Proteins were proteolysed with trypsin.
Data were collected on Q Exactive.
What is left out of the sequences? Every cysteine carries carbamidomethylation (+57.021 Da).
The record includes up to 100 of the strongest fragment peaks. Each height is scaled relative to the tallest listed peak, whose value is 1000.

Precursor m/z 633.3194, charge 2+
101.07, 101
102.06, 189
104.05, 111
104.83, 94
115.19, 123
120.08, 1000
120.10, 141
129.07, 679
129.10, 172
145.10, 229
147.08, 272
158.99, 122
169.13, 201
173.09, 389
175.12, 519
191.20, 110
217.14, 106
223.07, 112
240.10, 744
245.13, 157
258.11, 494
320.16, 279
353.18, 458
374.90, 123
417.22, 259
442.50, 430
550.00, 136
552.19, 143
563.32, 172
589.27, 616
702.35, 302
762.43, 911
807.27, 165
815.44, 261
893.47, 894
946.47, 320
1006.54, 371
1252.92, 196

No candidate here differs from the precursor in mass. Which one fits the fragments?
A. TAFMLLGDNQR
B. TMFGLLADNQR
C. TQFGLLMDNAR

TAFMLLGDNQR, option A. Matched b and y fragment ions: 8 for A, 2 for B and 1 for C.

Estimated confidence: near certain, 99%
Fragment assignments:
y1 175.12
y3 417.22
y5 589.27
y6 702.35
y7 815.44
y8 946.47
b2 173.09
b3 320.16
a2 145.10
Q immonium 101.07
M immonium 104.05
F immonium 120.08